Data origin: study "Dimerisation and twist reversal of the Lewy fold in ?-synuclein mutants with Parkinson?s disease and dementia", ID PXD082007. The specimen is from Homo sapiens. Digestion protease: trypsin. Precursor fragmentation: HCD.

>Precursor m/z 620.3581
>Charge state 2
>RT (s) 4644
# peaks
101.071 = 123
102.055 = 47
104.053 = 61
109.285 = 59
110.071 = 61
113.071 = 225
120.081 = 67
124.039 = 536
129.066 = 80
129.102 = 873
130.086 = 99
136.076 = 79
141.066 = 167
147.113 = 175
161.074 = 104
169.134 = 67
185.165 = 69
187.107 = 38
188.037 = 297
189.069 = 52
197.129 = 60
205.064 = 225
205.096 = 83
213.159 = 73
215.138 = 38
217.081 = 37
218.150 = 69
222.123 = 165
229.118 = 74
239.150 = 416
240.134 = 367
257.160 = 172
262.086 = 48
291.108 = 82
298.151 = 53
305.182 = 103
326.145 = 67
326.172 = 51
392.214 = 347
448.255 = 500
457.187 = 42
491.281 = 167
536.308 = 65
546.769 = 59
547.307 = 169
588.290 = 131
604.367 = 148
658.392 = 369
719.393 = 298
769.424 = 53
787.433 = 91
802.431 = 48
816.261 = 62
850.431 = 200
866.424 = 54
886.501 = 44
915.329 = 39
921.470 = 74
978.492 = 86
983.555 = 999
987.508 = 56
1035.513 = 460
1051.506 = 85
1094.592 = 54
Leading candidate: KQPVEPLPGFK
How sure: 99%
Mods: none; Mass error: -0.5 ppm; Explained intensity: 47%; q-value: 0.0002; Protein: Translation factor GUF1, mitochondrial (GUF1, Q8N442); Residues: 341-351; Taxon: Homo sapiens; Precursor neutral mass: 1238.702 Da; Termini: one end was not made by the enzyme; Order taken from the database: K1-Q2, P6-L7, P8-F10
Assignments: 101.071 is Q immonium, 102.055 is E immonium, 120.081 is F immonium, 129.102 is y1-H2O, 130.086 is y1-NH3, 147.113 is y1, 239.150 is b2-H2O, 240.134 is b2-NH3, 257.160 is b2, 326.172 is internal PVE, 448.255 is y4, 536.308 is internal PVEPL, 547.307 is b10^2, 658.392 is y6, 769.424 is y7-H2O, 787.433 is y7, 886.501 is y8, 983.555 is y9, 1094.592 is y10-NH3